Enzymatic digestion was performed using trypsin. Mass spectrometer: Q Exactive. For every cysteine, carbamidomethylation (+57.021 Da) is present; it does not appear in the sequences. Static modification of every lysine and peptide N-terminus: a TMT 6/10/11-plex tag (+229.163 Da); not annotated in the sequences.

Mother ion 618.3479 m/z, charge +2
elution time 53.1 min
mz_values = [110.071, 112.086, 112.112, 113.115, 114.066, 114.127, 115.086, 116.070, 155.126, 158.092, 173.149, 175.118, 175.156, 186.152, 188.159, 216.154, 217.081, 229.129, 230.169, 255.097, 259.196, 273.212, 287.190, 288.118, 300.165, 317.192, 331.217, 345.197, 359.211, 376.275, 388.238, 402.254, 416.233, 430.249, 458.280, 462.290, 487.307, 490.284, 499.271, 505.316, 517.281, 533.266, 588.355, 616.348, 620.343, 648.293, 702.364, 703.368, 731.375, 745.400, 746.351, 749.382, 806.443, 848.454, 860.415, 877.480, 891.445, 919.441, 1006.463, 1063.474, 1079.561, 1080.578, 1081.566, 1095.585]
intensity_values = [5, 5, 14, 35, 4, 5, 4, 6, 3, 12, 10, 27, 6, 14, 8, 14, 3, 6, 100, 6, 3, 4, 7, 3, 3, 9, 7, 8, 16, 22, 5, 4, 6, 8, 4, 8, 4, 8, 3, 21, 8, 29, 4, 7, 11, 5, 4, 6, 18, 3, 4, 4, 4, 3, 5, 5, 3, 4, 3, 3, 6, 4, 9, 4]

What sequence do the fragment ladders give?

Charge 2+ and m/z 618.3479 put the neutral mass of the precursor at 1234.681 Da.

Take water plus a proton (19.018) as the start and read the y series from the C-terminus:
y1 376.275: +357.257 = K(+229.16)
y2 505.316: +129.041 = E
y3 620.343: +115.027 = D
y5 806.443: +186.100 = a gap that fits S + V (order open)
y6 877.480: +71.037 = A
What remains between the final y ion and the whole peptide (MH+)? 358.21 = E with the terminal +229.16

b-ion series, N-terminus onward, starting at 1.007 (a proton):
b1 359.211: +358.204 = E with the terminal +229.16
b2 430.249: +71.038 = A
b3 517.281: +87.032 = S
b4 616.348: +99.067 = V
b5 731.375: +115.027 = D
b6 860.415: +129.040 = E
Last b ion to MH+ minus water: 357.26 = K(+229.16)

Peptide: EASVDEK | calculated mass: 1234.681 Da.

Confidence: almost certain, 99%
What each peak is: 230.169 -> cleaved tag; 331.217 -> a_1+; 359.211 -> b_1+; 376.275 -> y_1+; 402.254 -> a_2+; 430.249 -> b_2+; 487.307 -> y_2-H2O+; 499.271 -> b_3-H2O+; 505.316 -> y_2+; 517.281 -> b_3+; 588.355 -> a_4+; 616.348 -> b_4+; 620.343 -> y_3+; 731.375 -> b_5+; 806.443 -> y_5+; 860.415 -> b_6+; 877.480 -> y_6+